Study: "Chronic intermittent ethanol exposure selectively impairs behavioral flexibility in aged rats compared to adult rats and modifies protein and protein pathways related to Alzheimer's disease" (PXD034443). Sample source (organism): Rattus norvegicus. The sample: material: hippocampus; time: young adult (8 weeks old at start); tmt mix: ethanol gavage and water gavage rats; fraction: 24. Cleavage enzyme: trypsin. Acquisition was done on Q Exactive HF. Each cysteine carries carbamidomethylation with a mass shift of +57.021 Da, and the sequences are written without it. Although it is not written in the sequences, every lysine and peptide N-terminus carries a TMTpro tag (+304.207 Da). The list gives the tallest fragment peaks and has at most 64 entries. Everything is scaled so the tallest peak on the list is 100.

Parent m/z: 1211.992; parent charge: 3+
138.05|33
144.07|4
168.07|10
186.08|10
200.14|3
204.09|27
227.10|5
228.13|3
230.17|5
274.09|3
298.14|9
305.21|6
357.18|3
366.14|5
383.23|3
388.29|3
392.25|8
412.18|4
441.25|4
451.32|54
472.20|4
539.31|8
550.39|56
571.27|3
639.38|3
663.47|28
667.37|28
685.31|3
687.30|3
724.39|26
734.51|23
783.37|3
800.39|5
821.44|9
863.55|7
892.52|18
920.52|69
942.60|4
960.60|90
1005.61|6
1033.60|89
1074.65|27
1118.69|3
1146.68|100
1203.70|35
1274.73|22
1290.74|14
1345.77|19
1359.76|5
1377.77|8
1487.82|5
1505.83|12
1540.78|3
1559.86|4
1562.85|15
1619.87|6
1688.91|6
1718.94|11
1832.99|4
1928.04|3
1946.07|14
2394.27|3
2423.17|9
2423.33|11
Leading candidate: SFQGPVLIGSSQGGVNIEDVAAENPEAIVK [confident]
Mods: only the fixed ones | Chemical formula: C148[13C]14H263N37[15N]4O52 | Calculated monoisotopic mass: 3632.9547 Da | Matched intensity: 85% | Backbone bonds with an ion: 27 of 29 | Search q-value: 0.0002 | Stretches of unproven order: D19-V20, A22-E23
Fragment assignments:
138.05|33 "?"
144.07|4 "?"
168.07|10 "?"
186.08|10 "?"
200.14|3 "int NI-CO"
204.09|27 "?"
227.10|5 "int PE"
228.13|3 "int NI"
230.17|5 "?"
274.09|3 "?"
298.14|9 "int PEA"
305.21|6 "tag ion"
357.18|3 "int NIE"
366.14|5 "?"
383.23|3 "?"
388.29|3 "?"
392.25|8 "b1"
412.18|4 "int AENP"
441.25|4 "?"
451.32|54 "y1"
472.20|4 "int NIED"
539.31|8 "b2"
550.39|56 "y2"
571.27|3 "?"
639.38|3 "a3"
663.47|28 "y3"
667.37|28 "b3"
685.31|3 "?"
687.30|3 "?"
724.39|26 "b4"
734.51|23 "y4"
783.37|3 "?"
800.39|5 "?"
821.44|9 "b5"
863.55|7 "y5"
892.52|18 "a6"
920.52|69 "b6"
942.60|4 "y6-H2O"
960.60|90 "y6"
1005.61|6 "a7"
1033.60|89 "b7"
1074.65|27 "y7"
1118.69|3 "a8"
1146.68|100 "b8"
1203.70|35 "b9"
1274.73|22 "y9"
1290.74|14 "b10"
1345.77|19 "y10"
1359.76|5 "b11-H2O"
1377.77|8 "b11"
1487.82|5 "b12-H2O"
1505.83|12 "b12"
1540.78|3 "?"
1559.86|4 "y12"
1562.85|15 "b13"
1619.87|6 "b14"
1688.91|6 "y13"
1718.94|11 "b15"
1832.99|4 "b16"
1928.04|3 "b17-H2O"
1946.07|14 "b17"
2394.27|3 "?"
2423.17|9 "?"
2423.33|11 "?"